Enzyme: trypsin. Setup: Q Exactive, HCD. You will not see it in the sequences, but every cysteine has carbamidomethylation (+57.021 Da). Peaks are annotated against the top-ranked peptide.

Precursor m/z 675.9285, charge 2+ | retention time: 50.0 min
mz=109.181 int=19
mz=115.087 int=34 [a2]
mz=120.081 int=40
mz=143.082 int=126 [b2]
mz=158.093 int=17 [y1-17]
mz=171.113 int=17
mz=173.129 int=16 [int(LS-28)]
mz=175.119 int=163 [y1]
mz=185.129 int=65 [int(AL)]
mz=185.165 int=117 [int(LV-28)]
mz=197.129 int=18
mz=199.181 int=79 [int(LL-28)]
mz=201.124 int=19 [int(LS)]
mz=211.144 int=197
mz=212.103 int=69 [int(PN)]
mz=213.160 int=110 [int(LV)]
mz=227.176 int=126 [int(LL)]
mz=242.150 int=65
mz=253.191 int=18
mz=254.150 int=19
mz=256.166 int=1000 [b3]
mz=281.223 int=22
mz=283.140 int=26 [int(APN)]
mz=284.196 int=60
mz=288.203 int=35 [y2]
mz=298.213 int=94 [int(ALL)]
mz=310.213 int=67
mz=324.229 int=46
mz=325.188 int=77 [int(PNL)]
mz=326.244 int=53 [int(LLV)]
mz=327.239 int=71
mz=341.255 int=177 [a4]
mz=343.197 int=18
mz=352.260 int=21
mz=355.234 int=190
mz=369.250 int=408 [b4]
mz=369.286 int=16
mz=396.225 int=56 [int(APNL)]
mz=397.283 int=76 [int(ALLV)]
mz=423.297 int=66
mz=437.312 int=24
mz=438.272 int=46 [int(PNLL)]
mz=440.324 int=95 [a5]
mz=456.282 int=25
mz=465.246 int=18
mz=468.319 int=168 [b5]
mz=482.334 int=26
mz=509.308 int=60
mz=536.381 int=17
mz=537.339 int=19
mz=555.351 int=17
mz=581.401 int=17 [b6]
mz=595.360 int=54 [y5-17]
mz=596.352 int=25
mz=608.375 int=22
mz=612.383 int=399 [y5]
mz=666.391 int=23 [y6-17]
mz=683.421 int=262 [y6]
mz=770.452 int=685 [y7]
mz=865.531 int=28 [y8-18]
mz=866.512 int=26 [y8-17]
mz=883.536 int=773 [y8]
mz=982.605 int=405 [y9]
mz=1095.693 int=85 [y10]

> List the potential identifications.
AALLVLSAPNLLR
P(correct): 99%

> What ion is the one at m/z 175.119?
m/z 175.119 is due to y1, that is, the last residue (R), charge 1+.